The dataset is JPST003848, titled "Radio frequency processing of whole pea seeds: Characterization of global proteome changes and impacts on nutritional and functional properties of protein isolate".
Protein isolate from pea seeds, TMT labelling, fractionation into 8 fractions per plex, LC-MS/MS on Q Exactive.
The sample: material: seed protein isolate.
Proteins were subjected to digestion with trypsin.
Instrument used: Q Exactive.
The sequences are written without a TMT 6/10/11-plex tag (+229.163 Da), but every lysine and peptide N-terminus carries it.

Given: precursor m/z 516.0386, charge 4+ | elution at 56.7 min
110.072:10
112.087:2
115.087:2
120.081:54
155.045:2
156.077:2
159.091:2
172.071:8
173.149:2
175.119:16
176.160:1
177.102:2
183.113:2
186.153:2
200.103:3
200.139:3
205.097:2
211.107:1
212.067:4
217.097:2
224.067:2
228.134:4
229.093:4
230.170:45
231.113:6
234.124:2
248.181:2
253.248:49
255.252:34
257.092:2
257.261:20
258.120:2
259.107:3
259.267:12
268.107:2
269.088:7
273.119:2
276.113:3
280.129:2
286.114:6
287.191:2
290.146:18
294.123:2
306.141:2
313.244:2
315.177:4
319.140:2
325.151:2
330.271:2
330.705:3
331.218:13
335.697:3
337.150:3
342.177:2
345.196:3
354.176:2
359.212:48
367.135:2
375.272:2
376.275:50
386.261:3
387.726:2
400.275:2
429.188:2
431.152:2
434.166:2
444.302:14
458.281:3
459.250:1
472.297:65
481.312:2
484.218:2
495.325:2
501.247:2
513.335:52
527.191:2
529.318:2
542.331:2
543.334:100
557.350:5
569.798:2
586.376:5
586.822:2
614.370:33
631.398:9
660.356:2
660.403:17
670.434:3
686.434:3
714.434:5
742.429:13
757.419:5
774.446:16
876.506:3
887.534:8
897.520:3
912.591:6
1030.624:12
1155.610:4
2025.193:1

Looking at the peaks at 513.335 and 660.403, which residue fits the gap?
The separation is 147.068, consistent with phenylalanine (F) at residue mass 147.068.

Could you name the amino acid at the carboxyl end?
Lysine, K.

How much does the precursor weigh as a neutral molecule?
The neutral mass is 2060.125 Da, from (m/z − 1.00728) × 4.

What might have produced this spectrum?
{"ELAAQFGNNLNFHK": "99%"}

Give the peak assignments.
y1 +K: 376.275
y2 +H: 513.335
y3 +F: 660.403
y3^2: 330.705
y4 +N: 774.446
y4^2: 387.726
y5 +L: 887.534
y8^2 +GNN: 586.822
y9^2 +F: 660.356
b1 +E: 359.212
b2 +L: 472.297
b3 +A: 543.334
b4 +A: 614.370
b5 +Q: 742.429
y2-H2O: 495.325
y4-NH3: 757.419
y8-NH3: 1155.610
a1: 331.218
a2: 444.302
a4: 586.376
a5: 714.434
int. GN: 172.071
int. FG-CO: 177.102
int. AQ: 200.103
int. NL-CO: 200.139
int. FG: 205.097
int. NL: 228.134
int. NN: 229.093
int. GNN: 286.114
int. FGN: 319.140
int. NNL: 342.177
imm(H): 110.072
imm(F): 120.081
tag ion: 230.170

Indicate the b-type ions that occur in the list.
b1, b2, b3, b4 and b5.

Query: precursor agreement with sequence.
Error +2.1 ppm vs. calculated m/z 516.0375.

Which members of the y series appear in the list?
y1, y2, y3, y4, y5, y8 and y9.